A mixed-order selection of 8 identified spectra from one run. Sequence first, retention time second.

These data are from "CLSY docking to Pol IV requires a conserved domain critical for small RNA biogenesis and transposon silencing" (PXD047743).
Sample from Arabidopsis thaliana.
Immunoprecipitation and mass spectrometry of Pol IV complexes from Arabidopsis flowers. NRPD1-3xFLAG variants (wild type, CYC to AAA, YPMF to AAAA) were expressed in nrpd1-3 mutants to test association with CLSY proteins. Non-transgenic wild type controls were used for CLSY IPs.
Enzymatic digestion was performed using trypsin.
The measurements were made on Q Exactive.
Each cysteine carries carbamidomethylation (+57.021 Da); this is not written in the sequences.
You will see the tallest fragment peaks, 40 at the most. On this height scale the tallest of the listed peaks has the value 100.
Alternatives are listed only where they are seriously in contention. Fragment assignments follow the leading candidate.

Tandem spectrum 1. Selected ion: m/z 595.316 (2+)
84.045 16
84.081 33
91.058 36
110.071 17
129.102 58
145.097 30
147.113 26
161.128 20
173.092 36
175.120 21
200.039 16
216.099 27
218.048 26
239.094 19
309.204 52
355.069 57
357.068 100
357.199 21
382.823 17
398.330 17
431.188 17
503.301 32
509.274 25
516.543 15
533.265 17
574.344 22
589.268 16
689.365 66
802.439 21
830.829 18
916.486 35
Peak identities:
mz,ion
147.113,y1+ +K
503.301,y4+ +PMK
574.344,y5+ +A
689.365,y6+ +D
916.486,y8+ +NL
509.274,y9++ +T
173.092,b2+ +AT
129.102,y1-H2O+
145.097,a2+
84.081,imm(K-NH3)
Proposed peptides:
1. ATTNLDAPMKK	confident, 99%
tR = 33.0 min

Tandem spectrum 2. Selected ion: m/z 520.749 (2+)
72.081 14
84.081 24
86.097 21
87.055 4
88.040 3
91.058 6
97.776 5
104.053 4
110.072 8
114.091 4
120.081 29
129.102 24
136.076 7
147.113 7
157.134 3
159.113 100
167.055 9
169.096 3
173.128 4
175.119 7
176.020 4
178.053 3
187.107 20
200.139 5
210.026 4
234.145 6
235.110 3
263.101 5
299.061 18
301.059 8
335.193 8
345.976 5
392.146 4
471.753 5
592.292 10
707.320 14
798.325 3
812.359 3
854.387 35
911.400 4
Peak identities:
mz,ion
147.113,y1+ +K
234.145,y2+ +S
335.193,y3+ +T
592.292,y5+ +EQ
707.320,y6+ +D
854.387,y7+ +F
187.107,b2+ +SV
129.102,y1-H2O+
169.096,b2-H2O+
159.113,a2+
263.101,internal FD
392.146,internal FDE
72.081,imm(V)
84.081,imm(K-NH3)
88.040,imm(D)
120.081,imm(F)
Proposed peptides:
1. SVFDEQTSK	confident, 99%
tR = 45.6 min

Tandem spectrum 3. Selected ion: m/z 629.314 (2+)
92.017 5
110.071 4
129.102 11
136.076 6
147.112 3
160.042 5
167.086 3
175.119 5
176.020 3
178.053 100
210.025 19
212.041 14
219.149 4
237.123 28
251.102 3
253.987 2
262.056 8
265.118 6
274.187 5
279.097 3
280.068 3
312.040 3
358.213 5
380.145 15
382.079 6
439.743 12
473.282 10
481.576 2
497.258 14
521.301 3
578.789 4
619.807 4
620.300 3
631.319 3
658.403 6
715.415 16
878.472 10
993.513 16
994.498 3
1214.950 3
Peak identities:
mz,ion
175.119,y1+ +R
473.282,y5+
658.403,y7+ +GK
715.415,y8+ +G
358.213,y8++
878.472,y9+ +Y
439.743,y9++
993.513,y10+ +D
497.258,y10++
578.789,y11++ +Y
265.118,b2+ +TY
380.145,b3+ +D
237.123,a2+
620.300,p-H2O++
251.102,internal YD-CO
279.097,internal YD
136.076,imm(Y)
Proposed peptides:
1. TYDYGGKGAIGR	confident, 99%
tR = 46.1 min

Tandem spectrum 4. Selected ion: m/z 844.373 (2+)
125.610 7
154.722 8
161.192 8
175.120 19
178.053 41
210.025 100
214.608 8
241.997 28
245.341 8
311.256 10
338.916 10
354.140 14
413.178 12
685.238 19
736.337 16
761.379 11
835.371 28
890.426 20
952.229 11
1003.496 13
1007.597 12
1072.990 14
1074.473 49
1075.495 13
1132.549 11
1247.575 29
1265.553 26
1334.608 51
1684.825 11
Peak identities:
mz,ion
175.120,y1+ +R
761.379,y6+
890.426,y7+ +E
1003.496,y8+ +I
1132.549,y9+ +E
1247.575,y10+ +D
1334.608,y11+ +S
736.337,y12++ +H
354.140,b3+ +[Acetyl]-SSH
685.238,b6+ +SDE
835.371,p-H2O++
Proposed peptides:
1. [Acetyl]-SSHSDEIEEEQISR	confident, 99%
tR = 64.7 min

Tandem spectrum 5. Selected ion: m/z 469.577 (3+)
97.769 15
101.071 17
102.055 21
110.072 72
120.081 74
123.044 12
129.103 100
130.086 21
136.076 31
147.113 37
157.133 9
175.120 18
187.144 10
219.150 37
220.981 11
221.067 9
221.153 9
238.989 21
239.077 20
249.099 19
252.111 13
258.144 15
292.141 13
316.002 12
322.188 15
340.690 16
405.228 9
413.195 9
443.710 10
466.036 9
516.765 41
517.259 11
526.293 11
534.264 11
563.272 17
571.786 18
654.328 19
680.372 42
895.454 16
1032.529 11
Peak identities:
mz,ion
147.113,y1+ +K
526.293,y4+ +HLE
680.372,y6+ +PG
340.690,y6++
895.454,y8+ +NT
1032.529,y9+ +H
516.765,y9++
654.328,y11++ +FQ
129.103,y1-H2O+
130.086,y1-NH3+
258.144,y2-H2O+
571.786,y10-H2O++
219.150,a2+
252.111,internal HN
292.141,internal PGH
413.195,internal FQH
534.264,internal PGHLE
101.071,imm(Q)
102.055,imm(E)
110.072,imm(H)
120.081,imm(F)
Proposed peptides:
1. VFQHNTPGHLEK	confident, 99%
tR = 34.7 min

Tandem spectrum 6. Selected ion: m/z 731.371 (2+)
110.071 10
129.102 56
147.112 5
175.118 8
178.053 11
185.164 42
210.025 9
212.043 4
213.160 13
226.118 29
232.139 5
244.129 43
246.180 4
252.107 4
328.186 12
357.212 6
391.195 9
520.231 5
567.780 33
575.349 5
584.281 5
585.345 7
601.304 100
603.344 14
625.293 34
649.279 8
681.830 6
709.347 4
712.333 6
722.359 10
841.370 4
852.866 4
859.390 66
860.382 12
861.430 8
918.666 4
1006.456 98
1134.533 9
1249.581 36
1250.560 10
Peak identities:
mz,ion
175.118,y1+ +R
601.304,y6+
859.390,y8+ +EE
1006.456,y9+ +F
567.780,y10++ +K
1249.581,y11+ +D
625.293,y11++
681.830,y12++ +I
213.160,b2+ +VI
328.186,b3+ +D
603.344,b5+ +KF
861.430,b7+ +EE
584.281,y6-NH3+
712.333,y7-H2O+
841.370,y8-H2O+
585.345,b5-H2O+
185.164,a2+
722.359,p-H2O++
244.129,internal DK
357.212,internal IDK
391.195,internal DKF
Proposed peptides:
1. VIDKFEEPGGQSR	confident, 99%
tR = 51.6 min

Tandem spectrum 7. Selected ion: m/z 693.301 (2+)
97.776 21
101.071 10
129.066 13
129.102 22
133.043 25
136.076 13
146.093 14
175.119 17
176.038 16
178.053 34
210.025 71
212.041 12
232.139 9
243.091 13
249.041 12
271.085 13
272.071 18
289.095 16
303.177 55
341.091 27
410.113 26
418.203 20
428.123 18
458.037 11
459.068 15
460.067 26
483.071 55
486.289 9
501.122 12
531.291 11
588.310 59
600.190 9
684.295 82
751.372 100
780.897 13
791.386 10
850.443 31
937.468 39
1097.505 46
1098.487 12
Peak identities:
mz,ion
175.119,y1+ +R
232.139,y2+ +G
303.177,y3+ +A
418.203,y4+ +D
531.291,y5+ +I
588.310,y6+ +G
751.372,y7+ +Y
850.443,y8+ +V
937.468,y9+ +S
1097.505,y10+ +C
289.095,b2+ +QC
271.085,b2-H2O+
272.071,b2-NH3+
101.071,a1+
684.295,p-H2O++
129.066,internal AG
133.043,imm(C(cam))
136.076,imm(Y)
Proposed peptides:
1. QCCSVYGIDAGR	confident, 99%
tR = 67.9 min

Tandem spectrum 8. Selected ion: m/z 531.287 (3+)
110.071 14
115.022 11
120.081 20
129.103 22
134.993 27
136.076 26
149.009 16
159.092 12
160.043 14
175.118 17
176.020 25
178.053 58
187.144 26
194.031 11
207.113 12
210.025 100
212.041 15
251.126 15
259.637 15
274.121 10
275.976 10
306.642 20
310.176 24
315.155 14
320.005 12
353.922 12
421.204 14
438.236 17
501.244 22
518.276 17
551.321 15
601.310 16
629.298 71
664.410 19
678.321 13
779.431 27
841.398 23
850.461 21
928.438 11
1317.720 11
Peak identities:
mz,ion
310.176,y2+ +YK
438.236,y3+ +Q
551.321,y4+ +I
664.410,y5+ +L
779.431,y6+ +D
850.461,y7+ +A
501.244,b4+
251.126,b4++
629.298,b5+ +Q
315.155,b5++
928.438,b8+ +LAD
129.103,y1-H2O+
421.204,y3-NH3+
306.642,b5-NH3++
601.310,a5+
136.076,imm(Y)
Proposed peptides:
1. TRDQQLADLIQYK	confident, 99%
tR = 95.3 min